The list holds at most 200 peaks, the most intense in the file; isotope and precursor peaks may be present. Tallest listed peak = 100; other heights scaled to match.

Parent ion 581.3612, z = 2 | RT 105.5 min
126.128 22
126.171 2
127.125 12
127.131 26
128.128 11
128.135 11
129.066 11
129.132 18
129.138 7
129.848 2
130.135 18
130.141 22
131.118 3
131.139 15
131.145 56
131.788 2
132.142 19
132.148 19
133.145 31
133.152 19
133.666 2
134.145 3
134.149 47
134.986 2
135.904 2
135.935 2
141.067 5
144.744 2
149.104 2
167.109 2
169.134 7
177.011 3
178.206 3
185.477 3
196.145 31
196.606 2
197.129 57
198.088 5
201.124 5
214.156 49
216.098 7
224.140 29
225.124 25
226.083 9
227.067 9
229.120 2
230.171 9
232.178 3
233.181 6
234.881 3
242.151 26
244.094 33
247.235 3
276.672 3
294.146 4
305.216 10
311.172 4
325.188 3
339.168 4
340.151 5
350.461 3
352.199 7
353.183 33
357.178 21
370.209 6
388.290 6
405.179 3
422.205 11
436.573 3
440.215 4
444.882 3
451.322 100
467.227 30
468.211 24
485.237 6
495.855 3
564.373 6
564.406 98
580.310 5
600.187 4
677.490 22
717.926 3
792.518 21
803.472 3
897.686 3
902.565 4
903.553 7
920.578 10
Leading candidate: QLQDILK[TMTpro] [0.99]
Calculated monoisotopic mass: 1160.7090 Da | Intensity explained: 77% | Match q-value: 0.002 | Protein: Protein rogdi homolog (Rogdi, Q3TDK6) | Residues: 33-39 | Observed mass: 1160.708 Da | Order not shown by the fragments: Q1-L2
Ion assignments: 451.32 y1, 564.41 y2, 677.49 y3, 792.52 y4, 920.58 y5, 242.15 b2, 370.21 b3, 485.24 b4, 902.57 y5-H2O, 903.55 y5-NH3, 224.14 b2-H2O, 225.12 b2-NH3, 352.20 b3-H2O, 353.18 b3-NH3, 467.23 b4-H2O, 468.21 b4-NH3, 214.16 a2, 201.12 int. DI-CO, 216.10 int. QD-CO, 229.12 int. DI, 244.09 int. QD, 357.18 int. LQD, 305.22 tag ion, 126.13 tag reporter, 127.13 tag reporter, 127.13 tag reporter, 128.13 tag reporter, 128.14 tag reporter, 129.13 tag reporter, 129.14 tag reporter, 130.14 tag reporter, 130.14 tag reporter, 131.14 tag reporter, 131.15 tag reporter, 132.14 tag reporter, 132.15 tag reporter, 133.15 tag reporter, 133.15 tag reporter, 134.15 tag reporter, 134.15 tag reporter

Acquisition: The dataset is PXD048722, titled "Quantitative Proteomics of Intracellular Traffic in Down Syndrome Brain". Taxonomy: Mus musculus. Conditions of this sample: strain: Ts65Dn x B6C3F1 offspring; material: cerebral cortex synaptic fraction; extract: Triton-insoluble synaptic fraction. enzyme=trypsin. Note that the instrument was Orbitrap Fusion.